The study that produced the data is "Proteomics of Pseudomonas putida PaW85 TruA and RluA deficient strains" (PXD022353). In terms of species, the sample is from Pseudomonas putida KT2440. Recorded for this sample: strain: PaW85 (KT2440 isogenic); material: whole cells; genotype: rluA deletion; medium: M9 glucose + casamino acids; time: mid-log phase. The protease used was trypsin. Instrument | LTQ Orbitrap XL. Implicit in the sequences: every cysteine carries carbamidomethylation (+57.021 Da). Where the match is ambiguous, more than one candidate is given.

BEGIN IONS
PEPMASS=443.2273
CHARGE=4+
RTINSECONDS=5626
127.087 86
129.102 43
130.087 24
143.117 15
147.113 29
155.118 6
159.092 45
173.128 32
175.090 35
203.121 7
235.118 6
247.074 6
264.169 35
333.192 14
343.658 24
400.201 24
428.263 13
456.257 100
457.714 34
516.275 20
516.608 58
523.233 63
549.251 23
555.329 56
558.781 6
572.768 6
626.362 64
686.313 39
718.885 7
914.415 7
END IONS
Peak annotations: [(147.113, "y1 +K"), (549.251, "y5"), (686.313, "y6 +H"), (343.658, "y6^2"), (400.201, "y7^2 +I"), (914.415, "y8 +D"), (457.714, "y8^2"), (523.233, "y9^2 +M"), (572.768, "y10^2 +V"), (456.257, "b4"), (555.329, "b5 +V"), (626.362, "b6 +A"), (129.102, "y1-H2O"), (130.087, "y1-NH3"), (127.087, "b2-NH3^2"), (428.263, "a4"), (247.074, "internal-MD")]
Potential peptides: {"LRGEVAVMDIHDETGK": 0.99}
Mass error: +1.3 ppm
Matched intensity: 69%
Bond coverage: 9 of 15
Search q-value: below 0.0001
Precursor neutral mass: 1768.880 Da
Residues the ladder does not order: L1-E4, D12-G15